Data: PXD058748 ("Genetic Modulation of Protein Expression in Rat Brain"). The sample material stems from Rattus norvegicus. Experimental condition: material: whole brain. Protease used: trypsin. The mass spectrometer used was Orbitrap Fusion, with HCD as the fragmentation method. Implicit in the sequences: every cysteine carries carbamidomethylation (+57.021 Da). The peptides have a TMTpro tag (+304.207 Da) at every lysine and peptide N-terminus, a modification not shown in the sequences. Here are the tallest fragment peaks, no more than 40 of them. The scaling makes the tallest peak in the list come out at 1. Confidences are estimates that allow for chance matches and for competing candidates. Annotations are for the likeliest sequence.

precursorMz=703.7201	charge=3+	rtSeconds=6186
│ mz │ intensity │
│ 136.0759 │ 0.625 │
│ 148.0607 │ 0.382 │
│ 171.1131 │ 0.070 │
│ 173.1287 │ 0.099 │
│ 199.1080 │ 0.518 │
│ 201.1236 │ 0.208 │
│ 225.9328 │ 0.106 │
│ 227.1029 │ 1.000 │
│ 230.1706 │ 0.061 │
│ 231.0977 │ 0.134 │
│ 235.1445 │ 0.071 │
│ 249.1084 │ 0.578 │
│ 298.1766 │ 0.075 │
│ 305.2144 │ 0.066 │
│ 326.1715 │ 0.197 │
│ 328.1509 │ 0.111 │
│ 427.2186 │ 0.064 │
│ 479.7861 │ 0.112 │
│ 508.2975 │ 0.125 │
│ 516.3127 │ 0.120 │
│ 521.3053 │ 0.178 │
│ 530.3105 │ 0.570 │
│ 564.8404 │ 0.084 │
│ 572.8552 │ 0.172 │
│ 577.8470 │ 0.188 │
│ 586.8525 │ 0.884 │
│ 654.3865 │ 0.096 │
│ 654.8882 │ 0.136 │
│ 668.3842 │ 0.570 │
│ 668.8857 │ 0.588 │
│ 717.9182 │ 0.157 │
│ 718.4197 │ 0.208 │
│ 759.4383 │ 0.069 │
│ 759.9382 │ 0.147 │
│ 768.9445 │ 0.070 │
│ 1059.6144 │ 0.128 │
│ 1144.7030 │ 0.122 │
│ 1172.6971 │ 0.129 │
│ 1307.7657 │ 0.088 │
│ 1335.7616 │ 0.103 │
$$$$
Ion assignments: 136.0759 imm Y, 148.0607 y1, 171.1131 int(TP-CO), 173.1287 int(VT-CO), 199.1080 int(TP), 201.1236 int(VT), 227.1029 int(PE), 231.0977 y2-H2O, 249.1084 y2, 298.1766 int(VTP), 305.2144 whole tag, 326.1715 int(PEV), 328.1509 int(PET), 427.2186 int(VTPE), 479.7861 b6^2, 521.3053 b7-H2O^2, 530.3105 b7^2, 577.8470 b8-H2O^2, 586.8525 b8^2, 668.3842 b9^2, 668.8857 b9^2 13C, 717.9182 b10^2, 718.4197 b10^2 13C, 759.4383 b11-H2O^2, 1059.6144 b7, 1144.7030 a8, 1172.6971 b8, 1307.7657 a9, 1335.7616 b9
Candidate sequences: {"RGPETLTLYVTPEVTE": "probable"}
Modifications: only the fixed ones | Calculated mass: 2108.1326 Da | Precursor mass error: +2.8 ppm | Backbone bonds with an ion: 7 of 15 | Organism: Rattus norvegicus | Precursor neutral mass: 2108.138 Da | Order not fixed by the main ion series: R1-L6, T11-V14